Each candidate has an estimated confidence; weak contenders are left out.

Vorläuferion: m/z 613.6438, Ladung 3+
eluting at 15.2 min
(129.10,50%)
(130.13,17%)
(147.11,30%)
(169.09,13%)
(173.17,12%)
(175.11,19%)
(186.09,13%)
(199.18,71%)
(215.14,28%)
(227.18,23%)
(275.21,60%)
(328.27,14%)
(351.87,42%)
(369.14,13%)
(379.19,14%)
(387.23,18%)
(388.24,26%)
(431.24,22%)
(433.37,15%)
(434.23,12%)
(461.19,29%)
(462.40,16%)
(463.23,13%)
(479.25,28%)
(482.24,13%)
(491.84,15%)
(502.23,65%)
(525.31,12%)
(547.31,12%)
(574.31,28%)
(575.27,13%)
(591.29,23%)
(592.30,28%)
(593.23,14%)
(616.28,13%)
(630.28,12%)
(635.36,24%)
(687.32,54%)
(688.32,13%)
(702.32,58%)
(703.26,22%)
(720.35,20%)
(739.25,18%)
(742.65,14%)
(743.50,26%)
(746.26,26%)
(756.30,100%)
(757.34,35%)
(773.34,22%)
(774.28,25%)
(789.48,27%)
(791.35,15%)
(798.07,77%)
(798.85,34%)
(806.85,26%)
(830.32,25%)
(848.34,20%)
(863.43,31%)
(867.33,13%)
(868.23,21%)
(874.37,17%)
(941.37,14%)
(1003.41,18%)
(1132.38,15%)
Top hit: LLQSQHEEQMLAQQR
Assignment confidence: 0.99
Alternative assignments: none found
Molecular formula: C76H127N25O26S | Error: -0.5 ppm | Share of listed intensity explained: 27% | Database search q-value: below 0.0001 | Protein: EG:BACR25B3.9 protein (Klp3A, Q9XZ29) | Residues: 918-932 | Species: Drosophila melanogaster
Peak annotations: 175.11 y1, 199.18 a2, 227.18 b2, 431.24 y3, 502.23 y4, 547.31 b9^2+, 635.36 y10^2+, 746.26 y6, 798.07 y13-H2O^2+, 806.85 y13^2+, 863.43 y14^2+, 874.37 y7, 1003.41 y8, 1132.38 y9

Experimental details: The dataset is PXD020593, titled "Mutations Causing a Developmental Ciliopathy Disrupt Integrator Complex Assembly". Species listed for the study: Drosophila melanogaster and Homo sapiens. Sample details: strain: S2. Protease: trypsin. Instrument of acquisition: Orbitrap Fusion. The fragment scans are low resolution (about ±0.5 m/z).